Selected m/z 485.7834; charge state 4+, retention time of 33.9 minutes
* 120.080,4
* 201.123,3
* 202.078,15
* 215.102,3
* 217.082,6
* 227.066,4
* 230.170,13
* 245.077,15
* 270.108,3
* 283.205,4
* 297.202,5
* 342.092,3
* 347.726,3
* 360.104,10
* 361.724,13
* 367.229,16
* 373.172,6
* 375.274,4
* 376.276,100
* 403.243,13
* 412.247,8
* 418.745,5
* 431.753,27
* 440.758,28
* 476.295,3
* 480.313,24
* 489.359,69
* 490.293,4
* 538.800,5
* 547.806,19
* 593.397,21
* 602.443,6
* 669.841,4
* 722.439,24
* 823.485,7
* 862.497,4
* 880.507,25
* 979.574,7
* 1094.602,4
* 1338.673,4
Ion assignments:
  376.276 y1 +K(tmt)
  489.359 y2 +L
  602.443 y3 +L
  367.229 b1 +(tmt)-H
  480.313 b2 +L
  593.397 b3 +L
  297.202 b3(2+)
  722.439 b4 +E
  361.724 b4(2+)
  823.485 b5 +T
  412.247 b5(2+)
  880.507 b6 +G
  440.758 b6(2+)
  979.574 b7 +V
  490.293 b7(2+)
  1094.602 b8 +D
  547.806 b8(2+)
  1338.673 b10 +ED
  669.841 b10(2+)
  403.243 b5-H2O(2+)
  862.497 b6-H2O
  431.753 b6-H2O(2+)
  538.800 b8-H2O(2+)
  215.102 VD internal
  217.082 DE-CO internal
  227.066 DE-H2O internal
  245.077 DE internal
  342.092 DED-H2O internal
  360.104 DED internal
  373.172 TGVD internal
  230.170 intact tag
Possible peptides: {"(tmt)-HLLETGVDEDLLK(tmt)": 0.99}
Modifications: a TMT 6/10/11-plex tag on the N-terminus and a TMT 6/10/11-plex tag on K13
Formula: C81[13C]8H148N18[15N]2O27
Mass error: +0.7 ppm
Backbone bonds with an ion: 11 of 12
Protein match: 3-methyl-2-oxobutanoate dehydrogenase (2-methylpropanoyl-transferring) (EU348_08400, A0A411DLE1)
Position in protein: 289-301
Stretches of unproven order: E9-D10

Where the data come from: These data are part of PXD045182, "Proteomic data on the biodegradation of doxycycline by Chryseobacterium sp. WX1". The origin of the sample is Chryseobacterium sp. P567. Experimental condition: strain: WX1; material: cells; time: 24 h; medium: doxycycline degradation medium. The sample was digested using trypsin. The instrument in this experiment was Orbitrap Exploris 480; ions were fragmented by HCD.